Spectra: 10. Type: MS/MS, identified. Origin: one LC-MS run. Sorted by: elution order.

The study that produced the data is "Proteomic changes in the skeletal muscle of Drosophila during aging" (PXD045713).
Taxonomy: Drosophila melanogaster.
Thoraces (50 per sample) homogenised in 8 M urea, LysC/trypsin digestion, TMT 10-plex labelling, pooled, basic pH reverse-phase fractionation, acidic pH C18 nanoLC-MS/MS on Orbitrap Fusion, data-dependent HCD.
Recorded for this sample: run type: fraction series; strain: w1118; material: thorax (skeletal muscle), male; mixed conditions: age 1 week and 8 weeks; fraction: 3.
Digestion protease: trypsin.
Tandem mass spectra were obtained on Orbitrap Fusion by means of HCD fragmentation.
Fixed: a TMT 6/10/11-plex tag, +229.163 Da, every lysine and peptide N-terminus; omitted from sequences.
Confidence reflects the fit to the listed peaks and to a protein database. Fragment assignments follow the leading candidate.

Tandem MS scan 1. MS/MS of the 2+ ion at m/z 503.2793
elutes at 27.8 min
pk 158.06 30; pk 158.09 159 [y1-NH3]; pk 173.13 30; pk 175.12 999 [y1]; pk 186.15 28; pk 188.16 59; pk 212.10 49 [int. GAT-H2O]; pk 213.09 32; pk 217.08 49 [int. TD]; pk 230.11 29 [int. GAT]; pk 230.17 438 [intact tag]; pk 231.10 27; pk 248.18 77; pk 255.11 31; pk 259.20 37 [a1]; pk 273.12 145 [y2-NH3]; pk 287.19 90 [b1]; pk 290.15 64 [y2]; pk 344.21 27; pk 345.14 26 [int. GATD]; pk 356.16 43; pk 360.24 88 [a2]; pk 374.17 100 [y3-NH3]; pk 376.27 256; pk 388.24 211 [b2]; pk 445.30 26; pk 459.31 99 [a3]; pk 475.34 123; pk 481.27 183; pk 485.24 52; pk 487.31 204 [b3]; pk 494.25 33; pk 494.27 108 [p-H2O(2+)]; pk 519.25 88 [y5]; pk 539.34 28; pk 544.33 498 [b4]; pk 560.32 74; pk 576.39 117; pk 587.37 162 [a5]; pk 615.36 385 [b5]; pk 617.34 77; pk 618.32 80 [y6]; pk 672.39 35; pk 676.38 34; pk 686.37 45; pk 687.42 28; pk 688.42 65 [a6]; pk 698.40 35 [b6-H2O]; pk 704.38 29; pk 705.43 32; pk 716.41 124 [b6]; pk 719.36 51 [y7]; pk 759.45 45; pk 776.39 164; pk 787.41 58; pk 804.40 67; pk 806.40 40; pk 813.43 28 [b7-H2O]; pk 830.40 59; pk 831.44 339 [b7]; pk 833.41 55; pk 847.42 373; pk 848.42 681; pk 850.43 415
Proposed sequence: GTVGATDR
Posterior probability: 99%
Mods: only the fixed ones
Formula: C38[13C]4H73N12[15N]O15
Share of listed intensity explained: 57%
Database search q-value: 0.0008

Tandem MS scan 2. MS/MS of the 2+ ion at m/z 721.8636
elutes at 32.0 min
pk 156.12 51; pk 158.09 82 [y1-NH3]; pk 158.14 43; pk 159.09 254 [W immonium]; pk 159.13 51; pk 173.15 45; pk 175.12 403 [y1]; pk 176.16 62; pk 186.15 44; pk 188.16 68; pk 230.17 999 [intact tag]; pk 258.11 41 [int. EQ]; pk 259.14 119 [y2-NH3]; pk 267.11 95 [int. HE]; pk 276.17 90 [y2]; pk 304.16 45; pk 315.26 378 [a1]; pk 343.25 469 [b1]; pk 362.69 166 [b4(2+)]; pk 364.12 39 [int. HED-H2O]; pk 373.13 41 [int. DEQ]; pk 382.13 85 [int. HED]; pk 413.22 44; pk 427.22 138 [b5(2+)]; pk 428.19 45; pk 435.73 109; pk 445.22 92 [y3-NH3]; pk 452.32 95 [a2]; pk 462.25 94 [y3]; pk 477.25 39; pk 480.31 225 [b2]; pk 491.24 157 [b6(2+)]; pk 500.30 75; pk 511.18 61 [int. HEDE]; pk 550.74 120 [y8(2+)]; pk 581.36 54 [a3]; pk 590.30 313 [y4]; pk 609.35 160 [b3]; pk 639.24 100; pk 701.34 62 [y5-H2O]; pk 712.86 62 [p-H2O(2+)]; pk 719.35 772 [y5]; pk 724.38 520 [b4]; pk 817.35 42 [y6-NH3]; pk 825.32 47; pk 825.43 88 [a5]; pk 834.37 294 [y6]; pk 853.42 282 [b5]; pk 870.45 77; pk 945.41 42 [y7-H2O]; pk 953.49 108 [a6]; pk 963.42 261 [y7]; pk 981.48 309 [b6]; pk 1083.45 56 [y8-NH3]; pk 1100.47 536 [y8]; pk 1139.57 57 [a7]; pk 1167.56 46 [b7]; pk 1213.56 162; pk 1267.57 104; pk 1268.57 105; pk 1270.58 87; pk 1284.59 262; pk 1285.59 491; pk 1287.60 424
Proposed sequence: LHEDEQWTR
Posterior probability: 99%
Mods: only the fixed ones
Formula: C60[13C]4H96N17[15N]O20
Share of listed intensity explained: 76%
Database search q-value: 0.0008

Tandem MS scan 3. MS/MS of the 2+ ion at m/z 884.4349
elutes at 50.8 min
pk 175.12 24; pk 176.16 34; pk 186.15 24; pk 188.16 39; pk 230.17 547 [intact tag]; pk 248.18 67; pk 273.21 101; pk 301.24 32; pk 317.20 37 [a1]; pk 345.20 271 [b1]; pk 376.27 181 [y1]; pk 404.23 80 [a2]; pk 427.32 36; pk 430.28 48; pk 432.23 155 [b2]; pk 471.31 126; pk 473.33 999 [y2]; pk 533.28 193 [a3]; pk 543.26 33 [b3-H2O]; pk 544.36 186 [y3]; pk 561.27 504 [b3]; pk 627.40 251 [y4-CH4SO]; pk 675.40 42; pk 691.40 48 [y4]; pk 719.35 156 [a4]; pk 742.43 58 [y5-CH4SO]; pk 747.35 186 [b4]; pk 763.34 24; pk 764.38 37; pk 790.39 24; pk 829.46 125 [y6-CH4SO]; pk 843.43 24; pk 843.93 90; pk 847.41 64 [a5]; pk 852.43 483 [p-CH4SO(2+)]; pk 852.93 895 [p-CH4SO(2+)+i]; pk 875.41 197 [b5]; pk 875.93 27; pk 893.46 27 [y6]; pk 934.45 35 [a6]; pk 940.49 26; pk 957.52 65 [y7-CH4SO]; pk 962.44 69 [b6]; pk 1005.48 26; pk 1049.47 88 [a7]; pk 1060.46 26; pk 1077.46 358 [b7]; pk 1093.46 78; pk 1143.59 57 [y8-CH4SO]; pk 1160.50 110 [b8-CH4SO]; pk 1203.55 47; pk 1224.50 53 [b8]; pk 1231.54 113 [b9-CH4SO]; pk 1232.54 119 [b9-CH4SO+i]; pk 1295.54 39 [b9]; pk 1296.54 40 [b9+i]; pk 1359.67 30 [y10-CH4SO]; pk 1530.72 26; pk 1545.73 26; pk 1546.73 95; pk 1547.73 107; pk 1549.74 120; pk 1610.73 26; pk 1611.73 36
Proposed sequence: DSEWQSDM[+15.9949]APK
Posterior probability: 99%
Mods: oxidation on M8
Formula: C70[13C]8H120N16[15N]2O26S
Share of listed intensity explained: 83%
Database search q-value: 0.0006

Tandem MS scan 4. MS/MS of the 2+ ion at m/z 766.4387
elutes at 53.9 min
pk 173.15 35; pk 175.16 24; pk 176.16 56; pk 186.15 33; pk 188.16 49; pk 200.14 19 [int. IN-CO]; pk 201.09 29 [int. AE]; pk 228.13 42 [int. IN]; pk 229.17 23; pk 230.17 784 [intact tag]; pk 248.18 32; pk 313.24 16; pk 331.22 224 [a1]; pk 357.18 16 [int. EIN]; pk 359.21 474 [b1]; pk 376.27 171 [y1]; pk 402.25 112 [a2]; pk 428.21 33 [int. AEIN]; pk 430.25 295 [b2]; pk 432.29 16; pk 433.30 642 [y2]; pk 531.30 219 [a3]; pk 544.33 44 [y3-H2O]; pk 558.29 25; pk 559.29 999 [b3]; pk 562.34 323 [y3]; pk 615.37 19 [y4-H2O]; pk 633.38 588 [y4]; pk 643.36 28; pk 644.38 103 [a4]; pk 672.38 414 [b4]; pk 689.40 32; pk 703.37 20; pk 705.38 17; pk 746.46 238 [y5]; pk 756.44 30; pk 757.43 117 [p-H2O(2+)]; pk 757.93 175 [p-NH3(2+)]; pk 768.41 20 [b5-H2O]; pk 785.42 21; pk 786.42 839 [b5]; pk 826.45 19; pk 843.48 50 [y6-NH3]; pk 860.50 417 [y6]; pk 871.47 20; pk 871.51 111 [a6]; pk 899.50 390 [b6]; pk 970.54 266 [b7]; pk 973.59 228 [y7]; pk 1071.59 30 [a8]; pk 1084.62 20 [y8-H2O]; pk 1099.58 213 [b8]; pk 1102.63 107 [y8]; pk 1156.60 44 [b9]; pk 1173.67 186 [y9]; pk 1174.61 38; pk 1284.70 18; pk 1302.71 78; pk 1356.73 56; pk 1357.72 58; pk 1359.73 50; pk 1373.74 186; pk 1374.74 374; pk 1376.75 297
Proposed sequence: EAEINIAEGK
Posterior probability: 99%
Mods: only the fixed ones
Formula: C61[13C]8H116N14[15N]2O22
Share of listed intensity explained: 84%
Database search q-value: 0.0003

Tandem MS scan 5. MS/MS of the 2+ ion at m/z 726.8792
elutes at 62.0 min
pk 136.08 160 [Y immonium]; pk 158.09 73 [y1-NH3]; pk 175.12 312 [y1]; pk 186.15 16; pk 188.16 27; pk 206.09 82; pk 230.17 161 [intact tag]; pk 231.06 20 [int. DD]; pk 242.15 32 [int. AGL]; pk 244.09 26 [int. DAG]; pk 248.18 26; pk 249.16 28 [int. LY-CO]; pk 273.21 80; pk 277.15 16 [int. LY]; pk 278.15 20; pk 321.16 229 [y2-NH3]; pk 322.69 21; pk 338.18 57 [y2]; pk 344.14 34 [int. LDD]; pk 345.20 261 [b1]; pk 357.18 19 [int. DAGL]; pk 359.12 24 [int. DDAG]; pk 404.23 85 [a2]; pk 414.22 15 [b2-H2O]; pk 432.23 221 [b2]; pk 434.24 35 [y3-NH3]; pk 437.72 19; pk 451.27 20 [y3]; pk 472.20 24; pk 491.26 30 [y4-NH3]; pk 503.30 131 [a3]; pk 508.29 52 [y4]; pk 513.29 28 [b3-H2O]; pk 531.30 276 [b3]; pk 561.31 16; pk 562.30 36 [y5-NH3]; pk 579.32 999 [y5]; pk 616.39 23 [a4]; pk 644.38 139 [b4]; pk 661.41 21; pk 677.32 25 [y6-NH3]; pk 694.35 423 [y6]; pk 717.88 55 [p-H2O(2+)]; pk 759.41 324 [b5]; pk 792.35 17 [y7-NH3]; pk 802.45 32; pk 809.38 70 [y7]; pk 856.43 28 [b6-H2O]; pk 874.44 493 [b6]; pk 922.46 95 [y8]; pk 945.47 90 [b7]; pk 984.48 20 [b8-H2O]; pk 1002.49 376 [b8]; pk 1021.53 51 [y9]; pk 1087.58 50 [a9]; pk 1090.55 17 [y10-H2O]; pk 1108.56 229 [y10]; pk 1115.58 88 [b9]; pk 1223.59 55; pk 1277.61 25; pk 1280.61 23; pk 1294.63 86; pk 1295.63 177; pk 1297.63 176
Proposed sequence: DSVLDDAGLYR
Posterior probability: 99%
Mods: only the fixed ones
Formula: C60[13C]4H102N15[15N]O22
Share of listed intensity explained: 87%
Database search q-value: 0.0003

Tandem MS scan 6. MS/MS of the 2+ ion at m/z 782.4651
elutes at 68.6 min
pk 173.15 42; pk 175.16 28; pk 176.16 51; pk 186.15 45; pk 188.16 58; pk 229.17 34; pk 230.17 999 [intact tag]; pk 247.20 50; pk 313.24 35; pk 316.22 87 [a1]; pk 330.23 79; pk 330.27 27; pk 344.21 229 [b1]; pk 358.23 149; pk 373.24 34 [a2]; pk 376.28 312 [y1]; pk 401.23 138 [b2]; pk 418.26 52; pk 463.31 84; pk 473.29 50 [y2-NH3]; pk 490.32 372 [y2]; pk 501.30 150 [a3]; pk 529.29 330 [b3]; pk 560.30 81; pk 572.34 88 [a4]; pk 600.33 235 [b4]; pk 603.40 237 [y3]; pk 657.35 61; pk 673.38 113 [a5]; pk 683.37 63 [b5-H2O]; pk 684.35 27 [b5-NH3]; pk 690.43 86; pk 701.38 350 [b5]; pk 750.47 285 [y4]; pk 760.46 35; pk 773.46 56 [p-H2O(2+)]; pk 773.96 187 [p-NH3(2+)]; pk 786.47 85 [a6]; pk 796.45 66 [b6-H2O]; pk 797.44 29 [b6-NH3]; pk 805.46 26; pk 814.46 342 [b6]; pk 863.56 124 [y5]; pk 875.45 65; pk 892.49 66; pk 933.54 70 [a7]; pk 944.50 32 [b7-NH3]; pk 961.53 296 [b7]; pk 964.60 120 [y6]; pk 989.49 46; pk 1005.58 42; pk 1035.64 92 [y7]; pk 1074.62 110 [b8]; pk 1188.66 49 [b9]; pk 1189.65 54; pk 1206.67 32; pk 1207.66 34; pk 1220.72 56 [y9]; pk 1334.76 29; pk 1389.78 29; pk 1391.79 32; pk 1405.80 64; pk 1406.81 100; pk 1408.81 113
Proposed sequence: NGQATLFINK
Posterior probability: 99%
Mods: only the fixed ones
Formula: C65[13C]8H120N16[15N]2O19
Share of listed intensity explained: 77%
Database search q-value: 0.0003

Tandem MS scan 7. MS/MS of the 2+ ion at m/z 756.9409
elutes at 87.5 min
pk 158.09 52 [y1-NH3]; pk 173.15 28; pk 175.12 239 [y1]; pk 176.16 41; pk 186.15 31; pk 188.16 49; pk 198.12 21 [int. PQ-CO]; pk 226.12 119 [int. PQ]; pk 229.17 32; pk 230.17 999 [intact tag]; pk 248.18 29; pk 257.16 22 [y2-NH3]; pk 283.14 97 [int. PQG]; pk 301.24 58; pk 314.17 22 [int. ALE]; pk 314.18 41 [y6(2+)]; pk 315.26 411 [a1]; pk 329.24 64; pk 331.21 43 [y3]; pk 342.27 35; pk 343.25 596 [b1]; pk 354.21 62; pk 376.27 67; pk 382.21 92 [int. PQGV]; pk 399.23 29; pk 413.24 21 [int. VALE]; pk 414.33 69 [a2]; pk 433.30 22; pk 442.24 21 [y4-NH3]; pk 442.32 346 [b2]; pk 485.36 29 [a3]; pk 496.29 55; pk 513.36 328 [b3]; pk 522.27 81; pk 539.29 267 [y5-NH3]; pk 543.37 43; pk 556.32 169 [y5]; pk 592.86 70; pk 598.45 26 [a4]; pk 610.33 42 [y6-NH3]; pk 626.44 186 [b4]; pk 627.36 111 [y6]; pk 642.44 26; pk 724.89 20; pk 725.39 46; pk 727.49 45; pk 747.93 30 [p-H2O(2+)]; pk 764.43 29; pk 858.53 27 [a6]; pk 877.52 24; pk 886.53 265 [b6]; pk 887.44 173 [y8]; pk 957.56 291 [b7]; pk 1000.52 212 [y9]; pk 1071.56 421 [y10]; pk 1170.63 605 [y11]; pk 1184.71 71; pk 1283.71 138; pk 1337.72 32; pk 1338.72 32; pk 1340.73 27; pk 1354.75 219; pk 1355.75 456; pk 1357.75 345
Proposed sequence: IVALEMAPQGVR
Posterior probability: 99%
Mods: only the fixed ones
Formula: C64[13C]4H118N17[15N]O18S
Share of listed intensity explained: 73%
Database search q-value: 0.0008

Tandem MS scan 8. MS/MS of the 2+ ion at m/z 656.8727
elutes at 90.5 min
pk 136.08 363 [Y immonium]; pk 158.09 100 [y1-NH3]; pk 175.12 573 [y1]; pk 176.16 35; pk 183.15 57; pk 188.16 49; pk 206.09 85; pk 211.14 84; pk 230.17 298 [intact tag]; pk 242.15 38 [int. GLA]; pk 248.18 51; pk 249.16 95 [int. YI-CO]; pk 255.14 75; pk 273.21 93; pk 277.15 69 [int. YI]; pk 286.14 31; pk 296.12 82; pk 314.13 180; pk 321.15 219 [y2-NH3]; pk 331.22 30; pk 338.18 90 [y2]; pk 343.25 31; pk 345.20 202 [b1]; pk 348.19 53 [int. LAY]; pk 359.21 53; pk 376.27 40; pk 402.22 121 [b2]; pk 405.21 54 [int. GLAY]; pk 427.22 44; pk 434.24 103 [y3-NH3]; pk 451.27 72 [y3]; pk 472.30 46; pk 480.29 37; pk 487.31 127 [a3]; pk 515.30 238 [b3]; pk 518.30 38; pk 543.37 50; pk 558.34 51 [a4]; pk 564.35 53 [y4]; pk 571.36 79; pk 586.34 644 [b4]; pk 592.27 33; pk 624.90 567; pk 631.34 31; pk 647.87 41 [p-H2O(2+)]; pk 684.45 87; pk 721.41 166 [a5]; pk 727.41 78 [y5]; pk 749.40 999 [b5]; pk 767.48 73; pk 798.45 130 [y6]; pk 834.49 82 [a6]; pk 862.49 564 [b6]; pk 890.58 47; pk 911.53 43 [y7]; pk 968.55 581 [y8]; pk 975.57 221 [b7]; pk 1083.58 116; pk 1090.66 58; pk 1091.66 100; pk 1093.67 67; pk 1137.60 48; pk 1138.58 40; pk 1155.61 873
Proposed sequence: DGLAYILYR
Posterior probability: 99%
Mods: only the fixed ones
Formula: C59[13C]4H98N13[15N]O16
Share of listed intensity explained: 66%
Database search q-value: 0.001

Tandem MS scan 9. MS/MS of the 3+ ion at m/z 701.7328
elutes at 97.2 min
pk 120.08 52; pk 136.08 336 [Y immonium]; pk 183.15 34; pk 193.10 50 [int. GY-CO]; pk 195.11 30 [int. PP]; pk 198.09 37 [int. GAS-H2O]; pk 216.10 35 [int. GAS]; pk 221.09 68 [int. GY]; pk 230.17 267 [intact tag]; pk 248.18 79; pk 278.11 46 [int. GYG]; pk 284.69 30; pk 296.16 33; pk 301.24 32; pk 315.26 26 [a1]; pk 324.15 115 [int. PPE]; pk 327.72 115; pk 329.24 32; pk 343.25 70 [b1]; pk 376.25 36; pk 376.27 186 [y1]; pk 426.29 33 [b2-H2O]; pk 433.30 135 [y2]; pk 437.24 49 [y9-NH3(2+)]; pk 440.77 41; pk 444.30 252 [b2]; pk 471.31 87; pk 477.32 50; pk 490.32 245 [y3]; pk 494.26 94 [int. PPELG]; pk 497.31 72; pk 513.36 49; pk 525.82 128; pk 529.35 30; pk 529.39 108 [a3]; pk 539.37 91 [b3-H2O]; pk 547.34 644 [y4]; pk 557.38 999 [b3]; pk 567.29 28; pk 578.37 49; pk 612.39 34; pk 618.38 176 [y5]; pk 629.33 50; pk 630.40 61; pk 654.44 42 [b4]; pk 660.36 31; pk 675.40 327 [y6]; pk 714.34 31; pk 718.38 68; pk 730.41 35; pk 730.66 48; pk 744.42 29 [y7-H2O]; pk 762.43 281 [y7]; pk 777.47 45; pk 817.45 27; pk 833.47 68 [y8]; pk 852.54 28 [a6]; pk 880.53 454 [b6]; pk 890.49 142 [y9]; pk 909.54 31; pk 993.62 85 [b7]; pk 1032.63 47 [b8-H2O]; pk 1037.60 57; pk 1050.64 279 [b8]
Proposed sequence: LTIPPELGYGASGAGGGK
Posterior probability: 99%
Mods: only the fixed ones
Formula: C89[13C]8H157N21[15N]2O28
Share of listed intensity explained: 80%
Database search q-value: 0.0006

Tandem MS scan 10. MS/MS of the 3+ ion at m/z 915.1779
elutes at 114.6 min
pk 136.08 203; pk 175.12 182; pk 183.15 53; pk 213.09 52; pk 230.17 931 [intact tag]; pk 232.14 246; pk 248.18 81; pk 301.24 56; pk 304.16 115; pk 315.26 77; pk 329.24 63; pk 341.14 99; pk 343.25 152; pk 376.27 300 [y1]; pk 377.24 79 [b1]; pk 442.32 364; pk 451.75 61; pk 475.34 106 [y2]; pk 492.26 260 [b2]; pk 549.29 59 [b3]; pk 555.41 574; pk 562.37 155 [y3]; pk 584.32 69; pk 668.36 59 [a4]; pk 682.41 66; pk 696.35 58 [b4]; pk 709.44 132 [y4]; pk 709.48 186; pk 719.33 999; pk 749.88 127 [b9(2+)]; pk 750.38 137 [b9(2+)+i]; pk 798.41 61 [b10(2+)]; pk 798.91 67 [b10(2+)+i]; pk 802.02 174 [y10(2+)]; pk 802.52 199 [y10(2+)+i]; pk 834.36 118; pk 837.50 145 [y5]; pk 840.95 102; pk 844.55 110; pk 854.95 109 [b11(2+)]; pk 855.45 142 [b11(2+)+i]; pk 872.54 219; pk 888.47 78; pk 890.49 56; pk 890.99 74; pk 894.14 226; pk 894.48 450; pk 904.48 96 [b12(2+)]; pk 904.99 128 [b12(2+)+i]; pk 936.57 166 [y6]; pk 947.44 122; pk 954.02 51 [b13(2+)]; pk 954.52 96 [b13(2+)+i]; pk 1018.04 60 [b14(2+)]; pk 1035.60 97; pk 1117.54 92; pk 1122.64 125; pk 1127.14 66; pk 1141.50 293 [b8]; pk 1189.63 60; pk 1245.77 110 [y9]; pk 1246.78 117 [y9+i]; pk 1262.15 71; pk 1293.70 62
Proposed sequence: FDGFSNEDKPLVVQFSVK
Posterior probability: 99%
Mods: only the fixed ones
Formula: C119[13C]12H202N25[15N]3O35
Share of listed intensity explained: 43%
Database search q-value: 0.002